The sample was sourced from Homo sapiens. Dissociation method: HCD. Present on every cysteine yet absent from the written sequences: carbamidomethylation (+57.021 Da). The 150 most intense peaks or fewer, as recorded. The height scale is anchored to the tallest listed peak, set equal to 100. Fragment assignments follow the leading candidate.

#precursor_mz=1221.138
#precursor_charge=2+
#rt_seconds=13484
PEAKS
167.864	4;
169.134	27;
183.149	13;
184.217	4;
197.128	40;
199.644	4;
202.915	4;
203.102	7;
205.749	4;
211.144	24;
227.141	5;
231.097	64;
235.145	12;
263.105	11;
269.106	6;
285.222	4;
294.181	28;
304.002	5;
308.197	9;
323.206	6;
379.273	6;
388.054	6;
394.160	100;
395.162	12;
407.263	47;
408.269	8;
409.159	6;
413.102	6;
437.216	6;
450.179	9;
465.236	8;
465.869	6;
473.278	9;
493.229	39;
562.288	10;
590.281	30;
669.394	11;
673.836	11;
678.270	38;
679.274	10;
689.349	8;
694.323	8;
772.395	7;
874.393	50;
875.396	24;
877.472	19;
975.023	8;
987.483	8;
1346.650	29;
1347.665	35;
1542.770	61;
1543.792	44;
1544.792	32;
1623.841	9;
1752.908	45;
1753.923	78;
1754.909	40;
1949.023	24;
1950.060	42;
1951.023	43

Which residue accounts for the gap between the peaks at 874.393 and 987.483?
The observed gap, 113.090, agrees with the residue mass of leucine or isoleucine (L/I), 113.084.

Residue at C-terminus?
Residue: tyrosine (Y).

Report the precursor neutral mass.
M = (m/z − 1.00728) × 2 = 2440.261 Da.

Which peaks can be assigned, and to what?
169.134 -> int(VP-28); 183.149 -> int(PI-28); 197.128 -> int(VP); 203.102 -> a2; 211.144 -> int(PI); 231.097 -> b2; 269.106 -> int(MH); 294.181 -> int(PVP); 308.197 -> int(PIP); 394.160 -> b3; 395.162 -> b3+i; 407.263 -> int(PVPI); 408.269 -> int(PVPI)+i; 450.179 -> y3; 465.236 -> a4; 473.278 -> int(PVYI); 493.229 -> b4; 562.288 -> a5; 590.281 -> b5; 669.394 -> int(PVPVYI); 673.836 -> y11^2; 678.270 -> y5; 679.274 -> y5+i; 689.349 -> b6; 874.393 -> y7; 875.396 -> y7+i; 975.023 -> y17^2; 987.483 -> y8; 1346.650 -> y11; 1347.665 -> y11+i; 1542.770 -> y13; 1752.908 -> y15; 1753.923 -> y15+i; 1949.023 -> y17

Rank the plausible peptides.
TEYVPVPIPVPVYIPVPMHMY - confident, 99%

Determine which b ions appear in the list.
b2, b3, b4, b5 and b6.